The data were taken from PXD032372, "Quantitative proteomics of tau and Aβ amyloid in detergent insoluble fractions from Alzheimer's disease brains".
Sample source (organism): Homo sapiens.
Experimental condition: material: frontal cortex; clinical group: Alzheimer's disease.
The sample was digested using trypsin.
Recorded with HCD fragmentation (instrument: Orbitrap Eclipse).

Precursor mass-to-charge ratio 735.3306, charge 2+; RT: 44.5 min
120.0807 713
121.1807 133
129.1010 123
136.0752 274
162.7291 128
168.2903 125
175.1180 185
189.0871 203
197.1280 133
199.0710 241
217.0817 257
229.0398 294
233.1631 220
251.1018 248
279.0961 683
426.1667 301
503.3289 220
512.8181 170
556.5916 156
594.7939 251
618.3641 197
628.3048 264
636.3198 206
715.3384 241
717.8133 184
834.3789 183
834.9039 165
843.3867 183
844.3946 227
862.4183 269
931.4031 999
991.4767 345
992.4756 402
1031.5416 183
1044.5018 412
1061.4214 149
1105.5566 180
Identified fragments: y6 628.30; y7 +S 715.34; y8 +E 844.39; y9 +S 931.40; y10 +L 1044.50; b2 +YD 279.10; b3 +F 426.17; y1-H2O 129.10; a2 251.10; internal-SE-CO 189.09; internal-SE-H2O 199.07; internal-SE 217.08; F immonium 120.08; Y immonium 136.08
Best hit: YDFLSESGESHAK 99%
Modified residues: none | Precursor error: -0.3 ppm | Matched intensity: 53% | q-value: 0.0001 | Neutral mass: 1468.647 Da | Residues the ladder does not order: Y1-D2, G8-K13